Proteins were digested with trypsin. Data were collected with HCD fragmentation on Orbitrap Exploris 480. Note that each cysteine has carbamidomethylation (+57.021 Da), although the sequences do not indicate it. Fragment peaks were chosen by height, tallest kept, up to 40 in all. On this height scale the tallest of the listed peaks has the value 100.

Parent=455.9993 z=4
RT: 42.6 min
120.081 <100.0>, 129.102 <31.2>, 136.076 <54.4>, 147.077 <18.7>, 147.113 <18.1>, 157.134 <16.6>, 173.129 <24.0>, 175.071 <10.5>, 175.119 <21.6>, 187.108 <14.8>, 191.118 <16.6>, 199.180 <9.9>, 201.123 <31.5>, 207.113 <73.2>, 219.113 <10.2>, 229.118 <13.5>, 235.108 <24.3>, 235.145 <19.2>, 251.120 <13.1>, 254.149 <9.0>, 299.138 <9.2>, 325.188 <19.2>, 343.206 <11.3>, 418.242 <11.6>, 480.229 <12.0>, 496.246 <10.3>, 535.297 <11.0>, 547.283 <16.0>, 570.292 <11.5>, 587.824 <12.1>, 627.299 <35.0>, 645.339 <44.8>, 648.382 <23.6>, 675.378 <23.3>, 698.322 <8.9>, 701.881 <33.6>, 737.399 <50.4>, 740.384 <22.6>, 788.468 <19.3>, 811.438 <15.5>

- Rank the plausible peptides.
  1. LSFALDEEKIKEGVSR: 99%

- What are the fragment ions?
  m/z 175.12: y1+
m/z 418.24: y4+
m/z 547.28: y5+
m/z 675.38: y6+
m/z 788.47: y7+
m/z 587.82: y10++
m/z 645.34: y11++
m/z 701.88: y12++
m/z 737.40: y13++
m/z 201.12: b2+
m/z 343.21: y3-H2O+
m/z 173.13: a2+
m/z 187.11: internal-VS
m/z 191.12: internal-FA-CO
m/z 207.11: internal-SF-CO
m/z 219.11: internal-FA
m/z 229.12: internal-LD
m/z 235.11: internal-SF
m/z 120.08: immonium F

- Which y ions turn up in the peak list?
  y1, y4, y5, y6, y7, y10, y11, y12 and y13.

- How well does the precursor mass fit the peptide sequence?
  Referenced to the computed m/z of 455.9993, the error is +0.1 ppm.

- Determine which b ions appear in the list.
  b2.

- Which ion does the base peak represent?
  What appears at m/z 120.081 is immonium F, namely the immonium ion of phenylalanine.